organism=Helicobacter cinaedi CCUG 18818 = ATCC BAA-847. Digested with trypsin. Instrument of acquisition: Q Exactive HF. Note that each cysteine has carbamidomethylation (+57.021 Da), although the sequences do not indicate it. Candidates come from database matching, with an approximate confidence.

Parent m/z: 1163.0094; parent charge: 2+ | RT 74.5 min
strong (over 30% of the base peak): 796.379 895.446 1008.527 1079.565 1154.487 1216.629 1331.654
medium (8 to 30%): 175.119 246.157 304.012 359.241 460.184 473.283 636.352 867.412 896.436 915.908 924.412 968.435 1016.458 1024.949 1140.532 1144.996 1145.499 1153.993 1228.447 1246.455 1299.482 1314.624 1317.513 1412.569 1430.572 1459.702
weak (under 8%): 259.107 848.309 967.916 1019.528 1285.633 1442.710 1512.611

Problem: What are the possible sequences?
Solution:
- EFGGSGGNCQN[Deamidated]HALVCYNIAR (confidence 99%)

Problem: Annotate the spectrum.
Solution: {"y(1)": 175.119, "y(2)": 246.157, "y(3)": 359.241, "y(4)": 473.283, "y(5)": 636.352, "y(6)": 796.379, "y(7)": 895.446, "y(8)": 1008.527, "y(9)": 1079.565, "y(10)": 1216.629, "y(11)": 1331.654, "y(12)": 1459.702, "y(14)++": 867.412, "y(16)++": 924.412, "y(19)++": 1024.949, "b(12)": 1246.455, "b(13)": 1317.513, "b(14)": 1430.572, "y(11)-NH3": 1314.624, "y(12)-NH3": 1442.710, "y(16)-NH3++": 915.908, "y(19)-NH3++": 1016.458, "b(2)-H2O": 259.107, "b(5)-H2O": 460.184, "b(9)-H2O": 848.309, "b(12)-H2O": 1228.447, "b(13)-H2O": 1299.482, "b(14)-H2O": 1412.569, "b(15)-NH3": 1512.611, "parent-H2O++": 1153.993, "parent-NH3++": 1154.487}

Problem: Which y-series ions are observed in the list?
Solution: y1, y2, y3, y4, y5, y6, y7, y8, y9, y10, y11, y12, y14, y16 and y19.

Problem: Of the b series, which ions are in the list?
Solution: b12, b13 and b14.

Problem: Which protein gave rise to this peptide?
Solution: Acyl-CoA dehydrogenase (HCBAA847_0506, A0AAI8QGJ6), residues 53 to 73.

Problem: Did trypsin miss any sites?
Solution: Count: 0.